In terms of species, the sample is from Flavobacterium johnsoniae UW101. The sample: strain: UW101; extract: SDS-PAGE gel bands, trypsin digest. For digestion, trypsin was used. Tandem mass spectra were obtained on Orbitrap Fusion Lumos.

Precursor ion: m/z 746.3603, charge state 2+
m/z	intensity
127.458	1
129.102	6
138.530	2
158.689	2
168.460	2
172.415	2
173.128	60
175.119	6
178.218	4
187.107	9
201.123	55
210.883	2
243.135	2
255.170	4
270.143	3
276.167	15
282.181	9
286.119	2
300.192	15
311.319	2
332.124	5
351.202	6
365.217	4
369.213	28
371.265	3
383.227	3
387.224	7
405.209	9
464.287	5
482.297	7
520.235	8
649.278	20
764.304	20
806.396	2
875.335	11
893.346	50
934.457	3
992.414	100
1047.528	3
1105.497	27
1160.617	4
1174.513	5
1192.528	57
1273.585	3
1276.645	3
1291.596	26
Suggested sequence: SIVSIVEDEDETR
Certainty: 99%
Molecular formula: C61H102N16O27
Calculated mass: 1490.7100 Da
Cleavages seen: 11 of 12
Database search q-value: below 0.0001
From protein: DUF1003 domain-containing protein (Fjoh_2506, A5FGY5)
Residues: 88-100
Species: Flavobacterium johnsoniae
Order taken from the database: S1-I2
Peak annotations:
- a2, 173.128
- y1, 175.119
- int. VS, 187.107
- b2, 201.123
- y2, 276.167
- b3-H2O, 282.181
- b3, 300.192
- b4-H2O, 369.213
- b4, 387.224
- y3, 405.209
- b5-H2O, 482.297
- y4, 520.235
- y5, 649.278
- y6, 764.304
- y7-H2O, 875.335
- y7, 893.346
- y8, 992.414
- y9, 1105.497
- y10-H2O, 1174.513
- y10, 1192.528
- y11-H2O, 1273.585
- y11, 1291.596